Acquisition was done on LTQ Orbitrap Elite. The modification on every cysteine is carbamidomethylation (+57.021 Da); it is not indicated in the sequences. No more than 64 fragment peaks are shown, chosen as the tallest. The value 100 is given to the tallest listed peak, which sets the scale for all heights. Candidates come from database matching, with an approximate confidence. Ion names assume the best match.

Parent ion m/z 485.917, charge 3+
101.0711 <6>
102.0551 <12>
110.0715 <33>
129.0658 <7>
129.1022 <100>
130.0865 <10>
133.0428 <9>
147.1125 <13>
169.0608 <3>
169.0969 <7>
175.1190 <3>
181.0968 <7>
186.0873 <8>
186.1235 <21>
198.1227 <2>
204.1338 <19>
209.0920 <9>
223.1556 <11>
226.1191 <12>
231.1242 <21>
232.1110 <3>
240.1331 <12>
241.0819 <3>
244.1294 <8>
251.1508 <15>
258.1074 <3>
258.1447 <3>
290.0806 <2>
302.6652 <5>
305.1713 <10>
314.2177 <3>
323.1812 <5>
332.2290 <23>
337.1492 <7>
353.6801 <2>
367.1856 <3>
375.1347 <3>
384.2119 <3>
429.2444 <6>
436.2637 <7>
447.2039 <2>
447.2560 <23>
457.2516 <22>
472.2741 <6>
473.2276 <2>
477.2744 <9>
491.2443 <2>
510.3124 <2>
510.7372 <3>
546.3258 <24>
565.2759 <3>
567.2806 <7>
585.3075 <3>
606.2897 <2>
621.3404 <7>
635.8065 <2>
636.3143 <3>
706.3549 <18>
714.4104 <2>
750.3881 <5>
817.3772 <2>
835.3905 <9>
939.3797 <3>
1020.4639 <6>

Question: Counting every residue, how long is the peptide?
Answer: The peptide is 13 residues long.

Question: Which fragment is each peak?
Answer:
129.1022 y1-18
110.0715 immonium H
546.3258 y5
447.2560 y4
332.2290 y3
186.1235 b2
204.1338 y2
706.3549 y6
251.1508 HL internal
147.1125 y1
102.0551 immonium E
223.1556 HL-28 internal
130.0865 y1-17
305.1713 b3-18
133.0428 immonium C(cam)
835.3905 y7
186.0873 GQ internal
244.1294 DK internal
169.0969 b2-17
436.2637 b4
621.3404 b6
567.2806 y10^2+
101.0711 immonium Q
1020.4639 y9
429.2444 y4-18
750.3881 b7
323.1812 b3
302.6652 b6-17^2+
314.2177 y3-18
367.1856 b7-17^2+
258.1074 QE internal
636.3143 y11^2+ iso1
510.7372 y9^2+
375.1347 CVD internal
635.8065 y11^2+
290.0806 EC internal
447.2039 b8-17^2+
353.6801 y6^2+
817.3772 y7-18
473.2276 y8-18^2+

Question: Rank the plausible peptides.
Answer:
* GKHLGQECVDKGK - 99%

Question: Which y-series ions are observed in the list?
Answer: y1, y2, y3, y4, y5, y6, y7, y9, y10 and y11.

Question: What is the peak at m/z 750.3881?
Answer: m/z 750.3881 is due to b7, that is, the first 7 residues (GKHLGQE), charge 1+.

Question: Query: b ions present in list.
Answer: b2, b3, b4, b6 and b7.